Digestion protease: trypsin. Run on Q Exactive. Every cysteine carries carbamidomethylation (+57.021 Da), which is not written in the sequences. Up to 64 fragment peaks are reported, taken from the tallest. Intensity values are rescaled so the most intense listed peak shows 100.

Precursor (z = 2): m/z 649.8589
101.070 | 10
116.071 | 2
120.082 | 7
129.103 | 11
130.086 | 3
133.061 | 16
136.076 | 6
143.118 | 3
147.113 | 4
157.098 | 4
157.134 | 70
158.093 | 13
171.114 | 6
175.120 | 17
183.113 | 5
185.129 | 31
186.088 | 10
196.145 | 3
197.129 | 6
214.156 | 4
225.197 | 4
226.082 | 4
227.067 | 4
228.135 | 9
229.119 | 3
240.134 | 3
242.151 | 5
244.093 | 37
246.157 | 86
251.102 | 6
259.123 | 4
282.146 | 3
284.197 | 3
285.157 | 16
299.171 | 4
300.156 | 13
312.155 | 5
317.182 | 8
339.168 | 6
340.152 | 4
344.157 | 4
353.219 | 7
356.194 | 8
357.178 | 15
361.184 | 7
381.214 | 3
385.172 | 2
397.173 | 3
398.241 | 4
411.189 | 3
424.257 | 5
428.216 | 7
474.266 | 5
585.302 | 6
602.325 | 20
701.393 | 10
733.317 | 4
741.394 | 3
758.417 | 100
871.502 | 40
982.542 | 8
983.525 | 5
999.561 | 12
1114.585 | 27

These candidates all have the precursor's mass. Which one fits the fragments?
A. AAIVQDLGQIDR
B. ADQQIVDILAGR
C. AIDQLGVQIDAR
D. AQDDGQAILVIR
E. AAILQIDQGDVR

AIDQLGVQIDAR, listed as C. Ion matches (b and y): 2 for A, 1 for B, 13 for C, 1 for D and 1 for E.

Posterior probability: 99%
Fragment annotation: 101.07 immonium Q, 129.10 internal-GV-CO, 143.12 internal-LG-CO, 157.10 internal-GV, 157.13 a2, 158.09 y1-NH3, 171.11 internal-LG, 175.12 y1, 185.13 b2, 214.16 internal-QL-CO, 228.14 internal-VQ, 229.12 internal-ID, 242.15 internal-QL, 244.09 internal-DQ, 246.16 y2, 282.15 b3-H2O, 285.16 internal-GVQ, 299.17 internal-QLG, 300.16 b3, 344.16 y3-NH3, 357.18 internal-IDQ, 361.18 y3, 398.24 internal-QLGV, 411.19 b4-NH3, 428.22 b4, 474.27 y4, 585.30 y5-NH3, 602.33 y5, 701.39 y6, 741.39 y7-NH3, 758.42 y7, 871.50 y8, 982.54 y9-NH3, 999.56 y9, 1114.59 y10